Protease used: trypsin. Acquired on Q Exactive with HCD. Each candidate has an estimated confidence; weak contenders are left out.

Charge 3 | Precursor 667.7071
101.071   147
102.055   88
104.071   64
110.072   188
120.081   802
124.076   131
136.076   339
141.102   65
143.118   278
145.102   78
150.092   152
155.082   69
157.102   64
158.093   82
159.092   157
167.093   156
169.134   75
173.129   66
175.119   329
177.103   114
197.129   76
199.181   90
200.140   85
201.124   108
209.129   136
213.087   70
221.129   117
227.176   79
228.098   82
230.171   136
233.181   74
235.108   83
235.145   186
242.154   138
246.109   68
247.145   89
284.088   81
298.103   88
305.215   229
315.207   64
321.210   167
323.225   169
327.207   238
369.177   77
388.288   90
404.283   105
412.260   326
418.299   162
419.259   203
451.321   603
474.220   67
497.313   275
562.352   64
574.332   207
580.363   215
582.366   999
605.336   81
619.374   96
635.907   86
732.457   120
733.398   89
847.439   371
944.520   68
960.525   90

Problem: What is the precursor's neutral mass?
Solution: It is 2000.099 Da, since (m/z − 1.00728) × 3 gives that value.

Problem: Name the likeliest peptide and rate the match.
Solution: [TMTpro]-NWQGGILSGGFEK[TMTpro]
Posterior probability: 99%

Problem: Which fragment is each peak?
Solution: 120.081 [imm. F] | 451.321 [y1] | 847.439 [b5] | 305.215 [whole tag] | 580.363 [y2] | 419.259 [b1] | 159.092 [imm. W] | 101.071 [imm. Q] | 960.525 [b6] | 733.398 [b3] | 102.055 [imm. E] | 605.336 [b2] | 562.352 [y2-H2O]

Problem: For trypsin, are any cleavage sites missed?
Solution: Missed cleavages: none.

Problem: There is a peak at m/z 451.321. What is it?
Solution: It is y1 at m/z 451.321: the last residue (K), charge 1+.

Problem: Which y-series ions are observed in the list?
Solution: y1 and y2.